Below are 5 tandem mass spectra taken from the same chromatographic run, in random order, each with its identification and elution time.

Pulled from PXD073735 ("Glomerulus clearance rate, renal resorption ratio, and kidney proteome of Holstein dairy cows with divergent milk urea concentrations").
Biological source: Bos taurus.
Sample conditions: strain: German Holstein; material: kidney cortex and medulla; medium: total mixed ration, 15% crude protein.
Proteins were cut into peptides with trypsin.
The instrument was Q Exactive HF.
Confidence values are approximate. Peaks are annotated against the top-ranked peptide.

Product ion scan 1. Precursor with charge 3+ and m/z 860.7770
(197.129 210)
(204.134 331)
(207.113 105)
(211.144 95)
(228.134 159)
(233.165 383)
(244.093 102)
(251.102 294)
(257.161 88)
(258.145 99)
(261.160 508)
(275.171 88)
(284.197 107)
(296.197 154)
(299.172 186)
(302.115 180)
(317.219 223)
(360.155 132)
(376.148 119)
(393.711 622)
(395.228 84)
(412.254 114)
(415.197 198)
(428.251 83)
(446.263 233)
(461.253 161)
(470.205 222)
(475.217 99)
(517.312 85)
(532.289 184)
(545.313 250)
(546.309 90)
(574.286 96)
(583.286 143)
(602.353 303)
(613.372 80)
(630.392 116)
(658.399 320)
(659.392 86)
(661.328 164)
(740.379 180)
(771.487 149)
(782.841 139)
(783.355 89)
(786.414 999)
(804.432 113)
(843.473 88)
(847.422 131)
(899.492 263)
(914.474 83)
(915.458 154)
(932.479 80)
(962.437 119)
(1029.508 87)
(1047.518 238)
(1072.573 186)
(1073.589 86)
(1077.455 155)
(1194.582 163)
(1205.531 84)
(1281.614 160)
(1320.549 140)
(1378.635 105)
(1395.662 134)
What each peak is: 204.134 y2+ +GK, 317.219 y3+ +L, 446.263 y4+ +E, 602.353 y6+ +GV, 804.432 y7+ +W[+15.9949], 932.479 y8+ +Q, 1047.518 y9+ +D, 1194.582 y10+ +F, 1281.614 y11+ +S, 1395.662 y12+ +N, 261.160 b2+ +IF, 545.313 b5+ +VQG, 658.399 b6+ +I, 771.487 b7+ +I, 1072.573 b9+ +WD, 428.251 y4-H2O+, 786.414 y7-H2O+, 393.711 y7-H2O++, 914.474 y8-H2O+, 915.458 y8-NH3+, 1029.508 y9-H2O+, 1378.635 y12-NH3+, 233.165 a2+, 517.312 a5+, 228.134 int. VQ, 244.093 int. DQ, 284.197 int. GII, 299.172 int. QGI, 302.115 int. WD, 412.254 int. QGII, 415.197 int. IWD
Sequence: IFVQGIIWDINSFDQW[+15.9949]GVELGK
Certainty: 90%
Elution time: 82.6 minutes

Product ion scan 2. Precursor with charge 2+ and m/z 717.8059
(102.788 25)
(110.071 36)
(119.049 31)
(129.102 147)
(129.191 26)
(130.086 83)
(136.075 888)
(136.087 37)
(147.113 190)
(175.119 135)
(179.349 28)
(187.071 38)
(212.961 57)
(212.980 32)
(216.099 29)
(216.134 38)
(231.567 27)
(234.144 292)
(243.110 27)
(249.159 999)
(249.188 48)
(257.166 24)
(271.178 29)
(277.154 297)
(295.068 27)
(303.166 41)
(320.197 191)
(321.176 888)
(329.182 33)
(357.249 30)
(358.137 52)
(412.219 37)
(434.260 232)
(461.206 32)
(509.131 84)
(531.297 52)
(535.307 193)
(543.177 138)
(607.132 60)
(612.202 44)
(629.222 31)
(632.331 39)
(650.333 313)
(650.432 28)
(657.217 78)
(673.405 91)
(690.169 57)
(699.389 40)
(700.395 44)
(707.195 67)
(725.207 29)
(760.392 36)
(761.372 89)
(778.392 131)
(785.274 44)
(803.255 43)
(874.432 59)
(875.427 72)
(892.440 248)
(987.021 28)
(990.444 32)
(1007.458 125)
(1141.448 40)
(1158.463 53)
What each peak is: 147.113 y1+ +K, 234.144 y2+ +S, 321.176 y3+ +S, 434.260 y4+ +I, 535.307 y5+ +T, 650.333 y6+ +D, 778.392 y7+ +Q, 892.440 y8+ +N, 1007.458 y9+ +D, 1158.463 y10+ +C[+47.9847], 277.154 b2+ +YI, 543.177 b4+ +C[+47.9847]D, 657.217 b5+ +N, 785.274 b6+ +Q, 129.102 y1-H2O+, 130.086 y1-NH3+, 216.134 y2-H2O+, 303.166 y3-H2O+, 761.372 y7-NH3+, 874.432 y8-H2O+, 990.444 y9-NH3+, 249.159 a2+, 629.222 a5+, 243.110 int. NQ, 358.137 int. DNQ, 509.131 int. C[+47.9847]DNQ, 136.075 imm. Y
Sequence: YIC[+47.9847]DNQDTISSK
Certainty: 90%
Elution time: 29.9 minutes

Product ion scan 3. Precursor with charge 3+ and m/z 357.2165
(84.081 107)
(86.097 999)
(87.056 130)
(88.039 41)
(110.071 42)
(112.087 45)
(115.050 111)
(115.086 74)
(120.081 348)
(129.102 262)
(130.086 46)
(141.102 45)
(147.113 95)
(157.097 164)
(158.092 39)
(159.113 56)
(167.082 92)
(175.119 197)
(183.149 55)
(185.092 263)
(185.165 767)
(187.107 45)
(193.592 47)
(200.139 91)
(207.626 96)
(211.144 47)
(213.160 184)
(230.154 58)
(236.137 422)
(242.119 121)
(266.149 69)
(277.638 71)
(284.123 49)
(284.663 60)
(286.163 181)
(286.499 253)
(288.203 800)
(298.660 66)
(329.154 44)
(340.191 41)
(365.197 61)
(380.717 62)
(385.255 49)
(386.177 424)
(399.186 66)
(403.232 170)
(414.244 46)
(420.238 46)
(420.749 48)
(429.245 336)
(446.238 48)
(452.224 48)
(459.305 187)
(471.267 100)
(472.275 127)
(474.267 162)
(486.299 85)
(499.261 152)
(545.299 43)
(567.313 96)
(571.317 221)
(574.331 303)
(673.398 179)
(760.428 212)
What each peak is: 147.113 y1+ +K, 459.305 y4+ +GVR, 230.154 y4++, 574.331 y5+ +N[+0.9840], 673.398 y6+ +V, 760.428 y7+ +S, 380.717 y7++, 429.245 y8++ +P, 286.499 y8+++, 213.160 b2+ +LV, 129.102 y1-H2O+, 130.086 y1-NH3+, 385.255 y3-NH3+, 420.238 y8-H2O++, 185.165 a2+, 399.186 int. PSVN[+0.9840], 84.081 imm. K-NH3, 86.097 imm. L/I, 112.087 imm. R-NH3
Sequence: LVPSVN[+0.9840]GVRK
Certainty: 99%
Elution time: 25.0 minutes

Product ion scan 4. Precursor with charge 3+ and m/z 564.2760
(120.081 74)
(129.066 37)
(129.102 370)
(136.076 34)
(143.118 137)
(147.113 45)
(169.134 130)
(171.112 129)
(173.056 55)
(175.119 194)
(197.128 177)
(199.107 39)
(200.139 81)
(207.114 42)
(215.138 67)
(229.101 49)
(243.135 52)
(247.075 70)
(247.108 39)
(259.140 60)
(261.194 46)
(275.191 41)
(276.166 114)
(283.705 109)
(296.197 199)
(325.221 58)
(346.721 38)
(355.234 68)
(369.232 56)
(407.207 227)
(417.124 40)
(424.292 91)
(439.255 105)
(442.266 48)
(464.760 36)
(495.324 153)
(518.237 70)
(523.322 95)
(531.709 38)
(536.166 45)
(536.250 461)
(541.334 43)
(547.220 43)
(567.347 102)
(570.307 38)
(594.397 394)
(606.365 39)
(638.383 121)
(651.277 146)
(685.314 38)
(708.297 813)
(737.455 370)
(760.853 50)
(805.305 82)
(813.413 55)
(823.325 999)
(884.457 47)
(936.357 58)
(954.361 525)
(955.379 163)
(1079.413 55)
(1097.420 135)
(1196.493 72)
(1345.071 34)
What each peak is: 175.119 y1+ +R, 276.166 y2+ +T, 407.207 y3+ +M, 536.250 y4+ +E, 651.277 y5+ +D, 708.297 y6+ +G, 823.325 y7+ +D, 954.361 y8+ +M, 1097.420 y9+ +E[+14.0157], 1196.493 y10+ +V, 760.853 y13++ +KPV, 171.112 b2+ +VA, 495.324 b5+ +KPV, 594.397 b6+ +V, 737.455 b7+ +E[+14.0157], 369.232 b7++, 259.140 y2-NH3+, 518.237 y4-H2O+, 805.305 y7-H2O+, 936.357 y8-H2O+, 1079.413 y9-H2O+, 143.118 a2+, 169.134 int. PV-CO, 173.056 int. DG, 197.128 int. PV, 200.139 int. AK, 215.138 int. VE[+14.0157]-CO, 243.135 int. VE[+14.0157], 247.075 int. MD, 296.197 int. PVV, 325.221 int. KPV, 417.124 int. DGDE, 424.292 int. KPVV, 439.255 int. PVVE[+14.0157]
Sequence: VAKPVVE[+14.0157]MDGDEMTR
Certainty: 90%
Elution time: 36.9 minutes

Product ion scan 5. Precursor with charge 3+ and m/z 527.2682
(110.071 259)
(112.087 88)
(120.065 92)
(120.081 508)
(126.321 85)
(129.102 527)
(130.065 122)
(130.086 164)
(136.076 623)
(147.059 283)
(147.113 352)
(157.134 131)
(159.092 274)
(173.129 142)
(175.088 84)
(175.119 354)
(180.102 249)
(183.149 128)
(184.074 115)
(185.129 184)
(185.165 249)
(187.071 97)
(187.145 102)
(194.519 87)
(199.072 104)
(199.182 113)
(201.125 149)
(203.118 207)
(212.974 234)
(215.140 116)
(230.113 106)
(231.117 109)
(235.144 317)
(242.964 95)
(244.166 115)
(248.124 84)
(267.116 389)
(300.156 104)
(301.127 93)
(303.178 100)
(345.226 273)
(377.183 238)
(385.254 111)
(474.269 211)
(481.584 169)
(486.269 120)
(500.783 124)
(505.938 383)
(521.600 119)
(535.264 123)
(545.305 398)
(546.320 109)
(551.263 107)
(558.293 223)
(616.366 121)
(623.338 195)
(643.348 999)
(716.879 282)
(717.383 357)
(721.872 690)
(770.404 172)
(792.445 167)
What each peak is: 175.119 y1+ +R, 345.226 y3+ +AV, 474.269 y4+ +Q[+0.9840], 545.305 y5+ +A, 500.783 y9++, 558.293 y10++ +D, 643.348 y12++ +GI, 716.879 y13++ +F, 267.116 a2+, 505.938 prec-CH4SO+++, 521.600 prec-NH3+++, 300.156 int. DAI, 112.087 imm. R-NH3, 120.081 imm. F, 717.383 y13++ 13C
Sequence: M[+15.9949]FGIDRDAIAQ[+0.9840]AVR
Certainty: 99%
Elution time: 53.3 minutes